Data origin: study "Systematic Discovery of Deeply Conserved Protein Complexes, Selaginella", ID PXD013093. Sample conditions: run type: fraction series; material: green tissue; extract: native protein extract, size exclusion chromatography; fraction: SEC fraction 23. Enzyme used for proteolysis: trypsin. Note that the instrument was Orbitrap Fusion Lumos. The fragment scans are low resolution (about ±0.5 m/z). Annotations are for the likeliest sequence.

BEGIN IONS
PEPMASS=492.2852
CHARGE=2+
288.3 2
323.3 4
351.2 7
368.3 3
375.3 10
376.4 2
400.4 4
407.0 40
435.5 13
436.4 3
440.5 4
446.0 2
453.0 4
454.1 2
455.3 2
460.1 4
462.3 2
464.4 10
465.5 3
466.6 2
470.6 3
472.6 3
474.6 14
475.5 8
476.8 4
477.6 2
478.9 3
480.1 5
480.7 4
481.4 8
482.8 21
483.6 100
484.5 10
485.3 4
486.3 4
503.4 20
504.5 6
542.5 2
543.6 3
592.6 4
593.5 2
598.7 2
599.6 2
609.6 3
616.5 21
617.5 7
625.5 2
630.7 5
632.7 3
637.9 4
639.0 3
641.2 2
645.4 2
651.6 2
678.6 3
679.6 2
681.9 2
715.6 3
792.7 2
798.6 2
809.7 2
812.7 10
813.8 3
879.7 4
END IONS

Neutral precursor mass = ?
Using (m/z − 1.00728) × 2, the mass is 982.556 Da.

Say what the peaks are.
- 288.3: y2
- 375.3: y3
- 503.4: y4
- 616.5: y5
- 715.6: y6
- 812.7: y7
- 407.0: y7^2
- 435.5: y8^2
- 368.3: b4
- 481.4: b5
- 609.6: b6
- 809.7: b8
- 486.3: y4-NH3
- 351.2: b4-NH3
- 464.4: b5-NH3
- 483.6: prec-H2O^2
- 376.4: y3+i
- 465.5: b5-NH3+i
- 504.5: y4+i
- 617.5: y5+i
- 813.8: y7+i

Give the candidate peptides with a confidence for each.
  NGPVLQSIR (confidence 99%)

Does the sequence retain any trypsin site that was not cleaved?
Zero.

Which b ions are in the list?
b4, b5, b6 and b8.

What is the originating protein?
Thylakoid membrane protein slr0575 (SELMODRAFT_117112, D8SHI2), residues 191 to 199 (not unique: other genes encoding it, 1).

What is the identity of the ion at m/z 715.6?
m/z 715.6 is labelled y6, which refers to the last 6 residues (VLQSIR), charge 1+.